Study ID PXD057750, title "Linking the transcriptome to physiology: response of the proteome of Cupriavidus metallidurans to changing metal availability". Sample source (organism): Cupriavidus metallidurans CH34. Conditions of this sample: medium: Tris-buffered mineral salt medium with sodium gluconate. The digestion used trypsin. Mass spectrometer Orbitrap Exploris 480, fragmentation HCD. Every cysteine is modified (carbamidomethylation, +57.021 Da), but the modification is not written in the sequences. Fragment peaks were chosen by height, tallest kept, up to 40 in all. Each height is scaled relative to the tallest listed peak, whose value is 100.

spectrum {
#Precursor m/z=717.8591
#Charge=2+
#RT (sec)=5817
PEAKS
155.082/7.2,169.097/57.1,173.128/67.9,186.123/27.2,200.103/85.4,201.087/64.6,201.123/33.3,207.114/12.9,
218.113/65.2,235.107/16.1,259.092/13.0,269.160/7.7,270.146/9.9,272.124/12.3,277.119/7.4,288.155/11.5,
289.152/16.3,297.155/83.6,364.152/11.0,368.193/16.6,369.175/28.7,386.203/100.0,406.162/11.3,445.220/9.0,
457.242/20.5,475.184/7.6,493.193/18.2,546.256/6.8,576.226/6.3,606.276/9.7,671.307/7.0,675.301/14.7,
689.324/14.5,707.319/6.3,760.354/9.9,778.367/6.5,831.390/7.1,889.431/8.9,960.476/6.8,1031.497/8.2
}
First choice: TVSFEELTAAPAQA [90%]
Elemental formula: C63H99N15O23; Theoretical neutral mass: 1433.7038 Da; Error: -0.1 ppm; Share of listed intensity explained: 86%; Bond coverage: 6 of 13; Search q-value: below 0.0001; Protein match: Trigger factor (tig, Q1LM61); Residues: 436-449; Observed mass: 1433.704 Da; Stretches of unproven order: T1-V2, F4-A9, Q13-A14
Identified fragments:
218.11 y2
289.15 y3
386.20 y4
457.24 y5
201.12 b2
288.16 b3
200.10 y2-H2O
201.09 y2-NH3
272.12 y3-NH3
368.19 y4-H2O
369.18 y4-NH3
270.15 b3-H2O
546.26 b5-H2O
675.30 b6-H2O
889.43 b8-H2O
960.48 b9-H2O
1031.50 b10-H2O
173.13 a2
169.10 int. AP
207.11 int. SF-CO
235.11 int. SF
259.09 int. EE
277.12 int. FE
297.16 int. PAQ
364.15 int. SFE
406.16 int. FEE
493.19 int. SFEE